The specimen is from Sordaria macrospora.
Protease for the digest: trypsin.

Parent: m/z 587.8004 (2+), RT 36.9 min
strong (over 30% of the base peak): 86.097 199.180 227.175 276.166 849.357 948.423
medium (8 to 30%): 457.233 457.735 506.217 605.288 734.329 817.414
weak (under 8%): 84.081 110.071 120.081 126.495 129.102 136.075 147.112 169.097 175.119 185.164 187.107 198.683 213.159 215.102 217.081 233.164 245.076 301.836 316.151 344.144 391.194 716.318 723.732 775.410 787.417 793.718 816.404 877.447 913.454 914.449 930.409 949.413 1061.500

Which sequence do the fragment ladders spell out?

The precursor ion (m/z 587.8004, charge 2+) has a neutral mass of 1173.586 Da.

y ladder as read from the C-terminus, with water plus a proton (19.018) as the base:
y1 175.119: +156.101 = R
y2 276.166: +101.047 = T
y3 391.194: +115.028 = D
y4 506.217: +115.023 = D
y5 605.288: +99.071 = V
y6 734.329: +129.041 = E
y7 849.357: +115.028 = D
y8 948.423: +99.066 = V
y9 1061.500: +113.077 = L/I
The gap from the last y ion to the whole peptide (MH+) is 113.09, which corresponds to L/I

Matched peptide: LIVDEVDDTR. Calculated mass: 1173.588 Da. The ladders do not distinguish L from I.

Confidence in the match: 0.99
Identified fragments: immonium L/I (86.097), y1+ (175.119), internal IV-CO (185.164), internal VD-CO (187.107), a2+ (199.180), internal IV (213.159), internal VD (215.102), internal DT (217.081), b2+ (227.175), internal DE (245.076), y2+ (276.166), internal VDE (344.144), y3+ (391.194), y4+ (506.217), y5+ (605.288), y6-H2O+ (716.318), y6+ (734.329), y7+ (849.357), y8-H2O+ (930.409), y8+ (948.423), y9+ (1061.500)